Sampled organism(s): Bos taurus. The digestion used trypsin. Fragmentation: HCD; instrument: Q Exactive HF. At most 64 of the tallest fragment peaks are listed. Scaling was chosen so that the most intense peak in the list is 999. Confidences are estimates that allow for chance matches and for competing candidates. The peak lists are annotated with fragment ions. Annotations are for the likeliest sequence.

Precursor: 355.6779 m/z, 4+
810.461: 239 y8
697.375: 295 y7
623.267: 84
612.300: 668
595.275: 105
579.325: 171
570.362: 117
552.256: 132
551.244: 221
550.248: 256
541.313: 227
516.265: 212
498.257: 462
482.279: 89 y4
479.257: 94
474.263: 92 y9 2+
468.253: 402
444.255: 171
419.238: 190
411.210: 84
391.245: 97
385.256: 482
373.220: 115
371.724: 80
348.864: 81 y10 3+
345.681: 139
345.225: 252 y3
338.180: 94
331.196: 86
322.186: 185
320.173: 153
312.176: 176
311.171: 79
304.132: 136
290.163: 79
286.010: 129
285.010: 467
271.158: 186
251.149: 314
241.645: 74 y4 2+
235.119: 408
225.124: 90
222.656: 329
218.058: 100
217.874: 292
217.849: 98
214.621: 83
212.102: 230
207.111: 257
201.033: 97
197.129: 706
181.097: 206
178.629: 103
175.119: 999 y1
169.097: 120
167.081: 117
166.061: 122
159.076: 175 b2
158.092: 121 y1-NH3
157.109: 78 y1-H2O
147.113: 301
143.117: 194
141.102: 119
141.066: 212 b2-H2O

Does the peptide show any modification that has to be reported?
Yes, the peptide has carbamidomethylation on C4.

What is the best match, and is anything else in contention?
SAGC[+57.0215]PHLSGAHLGR - very high